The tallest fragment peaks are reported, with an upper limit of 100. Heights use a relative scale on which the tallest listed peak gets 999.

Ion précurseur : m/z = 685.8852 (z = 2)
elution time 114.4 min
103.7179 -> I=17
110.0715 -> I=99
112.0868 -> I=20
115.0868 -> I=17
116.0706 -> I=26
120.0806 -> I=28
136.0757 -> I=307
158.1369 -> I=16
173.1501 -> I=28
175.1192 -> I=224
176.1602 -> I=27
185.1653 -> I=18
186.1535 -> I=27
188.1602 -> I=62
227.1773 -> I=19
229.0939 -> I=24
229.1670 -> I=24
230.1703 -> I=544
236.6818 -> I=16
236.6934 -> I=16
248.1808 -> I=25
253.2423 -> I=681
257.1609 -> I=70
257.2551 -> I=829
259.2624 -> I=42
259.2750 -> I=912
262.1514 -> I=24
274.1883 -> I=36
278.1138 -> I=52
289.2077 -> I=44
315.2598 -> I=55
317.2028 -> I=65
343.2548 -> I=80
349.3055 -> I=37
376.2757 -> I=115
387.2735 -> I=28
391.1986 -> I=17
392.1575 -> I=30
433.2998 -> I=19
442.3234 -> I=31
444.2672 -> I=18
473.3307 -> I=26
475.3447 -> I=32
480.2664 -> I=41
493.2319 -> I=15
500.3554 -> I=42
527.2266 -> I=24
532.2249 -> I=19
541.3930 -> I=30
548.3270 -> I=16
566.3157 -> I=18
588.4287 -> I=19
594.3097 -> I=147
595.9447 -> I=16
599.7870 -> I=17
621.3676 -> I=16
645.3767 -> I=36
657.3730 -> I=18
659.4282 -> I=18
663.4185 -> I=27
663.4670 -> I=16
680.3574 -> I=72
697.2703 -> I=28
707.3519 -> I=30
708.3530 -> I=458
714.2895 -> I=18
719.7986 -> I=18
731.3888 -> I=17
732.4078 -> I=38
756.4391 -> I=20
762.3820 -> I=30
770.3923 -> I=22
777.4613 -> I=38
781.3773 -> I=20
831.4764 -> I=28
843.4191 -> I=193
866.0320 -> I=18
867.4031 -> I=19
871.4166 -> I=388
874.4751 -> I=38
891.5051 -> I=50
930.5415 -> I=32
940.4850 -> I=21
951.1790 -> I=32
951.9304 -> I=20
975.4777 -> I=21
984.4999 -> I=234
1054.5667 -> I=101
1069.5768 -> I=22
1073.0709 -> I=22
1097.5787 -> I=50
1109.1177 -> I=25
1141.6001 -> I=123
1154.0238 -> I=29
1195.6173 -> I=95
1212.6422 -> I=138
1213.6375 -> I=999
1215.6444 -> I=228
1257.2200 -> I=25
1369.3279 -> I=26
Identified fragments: 175.1192 (y_1 +R); 274.1883 (y_2 +V); 387.2735 (y_3 +I); 500.3554 (y_4 +L); 663.4185 (y_5 +Y); 777.4613 (y_6 +N); 891.5051 (y_7 +N); 1054.5667 (y_8 +Y); 317.2028 (b_1 +(tmt)-S); 480.2664 (b_2 +Y); 594.3097 (b_3 +N); 708.3530 (b_4 +N); 871.4166 (b_5 +Y); 984.4999 (b_6 +L); 1097.5787 (b_7 +I); 257.1609 (y_2-NH3); 874.4751 (y_7-NH3); 289.2077 (a_1); 566.3157 (a_3); 680.3574 (a_4); 843.4191 (a_5); 391.1986 (int(NYL)); 392.1575 (int(YNN)); 112.0868 (R-NH3 immonium); 136.0757 (Y immonium); 230.1703 (whole tag)
Match: (tmt)-SYNNYLIVR
Confidence in the match: confident
PTMs: a TMT 6/10/11-plex tag on the N-terminus | Molecular formula: C60[13C]4H100N15[15N]O17 | Intensity explained: 36% | Protein: Uncharacterized protein (MGAL_10B087800, A0A8B6HRU8) | Protein positions: 289-297 | Residues whose order the peaks leave open: none

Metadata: In terms of species, the sample is from Mytilus galloprovincialis. Recorded for this sample: run type: fraction series; material: gills; mixed conditions: control, solvent control (acetone) and TDCPP 10 µg/L at 7 and 28 days; extract: high pH reversed-phase peptide fraction; fraction: fraction 5. Digest: trypsin. The data come from LTQ Orbitrap Elite.